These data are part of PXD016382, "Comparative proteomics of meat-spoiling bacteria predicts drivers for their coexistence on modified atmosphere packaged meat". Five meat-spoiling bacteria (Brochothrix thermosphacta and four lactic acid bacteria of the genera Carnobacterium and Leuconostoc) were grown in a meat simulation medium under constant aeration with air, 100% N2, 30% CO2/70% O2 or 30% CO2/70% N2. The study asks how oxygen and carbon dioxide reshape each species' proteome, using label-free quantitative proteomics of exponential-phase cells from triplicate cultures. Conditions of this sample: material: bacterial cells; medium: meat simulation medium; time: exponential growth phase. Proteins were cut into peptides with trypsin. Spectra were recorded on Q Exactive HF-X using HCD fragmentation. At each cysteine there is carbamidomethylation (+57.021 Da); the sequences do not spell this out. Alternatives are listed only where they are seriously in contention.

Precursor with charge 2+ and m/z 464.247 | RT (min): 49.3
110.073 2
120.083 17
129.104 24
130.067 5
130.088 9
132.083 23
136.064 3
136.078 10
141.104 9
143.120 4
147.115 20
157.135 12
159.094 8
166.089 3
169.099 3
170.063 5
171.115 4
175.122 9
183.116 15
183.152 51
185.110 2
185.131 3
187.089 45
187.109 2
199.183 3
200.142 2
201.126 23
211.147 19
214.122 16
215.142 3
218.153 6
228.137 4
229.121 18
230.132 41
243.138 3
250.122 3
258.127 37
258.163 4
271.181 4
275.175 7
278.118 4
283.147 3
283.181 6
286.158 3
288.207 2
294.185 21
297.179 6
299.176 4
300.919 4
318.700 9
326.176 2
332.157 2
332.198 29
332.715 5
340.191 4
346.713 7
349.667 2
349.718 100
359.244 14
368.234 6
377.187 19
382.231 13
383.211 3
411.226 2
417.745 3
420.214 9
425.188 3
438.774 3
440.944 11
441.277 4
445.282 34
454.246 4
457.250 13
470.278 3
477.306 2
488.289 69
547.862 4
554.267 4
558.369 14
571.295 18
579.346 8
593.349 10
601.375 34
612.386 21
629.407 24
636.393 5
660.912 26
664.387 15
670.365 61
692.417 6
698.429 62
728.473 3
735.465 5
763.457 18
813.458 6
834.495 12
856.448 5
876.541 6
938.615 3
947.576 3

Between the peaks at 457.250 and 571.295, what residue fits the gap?
A gap of 114.045 fits asparagine (N), residue mass 114.043.

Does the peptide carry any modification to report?
Nope.

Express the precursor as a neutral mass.
926.479 Da, which is the difference m/z − 1.00728 multiplied by 2.

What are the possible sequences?
AWVNYFK, probability 0.99

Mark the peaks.
120.083 immonium F, 129.104 y1-18, 130.088 y1-17, 136.078 immonium Y, 147.115 y1, 159.094 immonium W, 230.132 a2, 258.127 b2, 294.185 y2, 377.187 int. VNY, 420.214 y6-17^2, 425.188 int. NYF, 457.250 y3, 554.267 y4-17, 571.295 y4, 670.365 y5, 856.448 y6
Probably mixed in: LDPIEALR (2+, m/z 463.78): 175.122 y1, 229.121 b2, 288.207 y2, 326.176 b3, 359.244 y3, 488.289 y4, 601.375 y5, 698.429 y6, 813.458 y7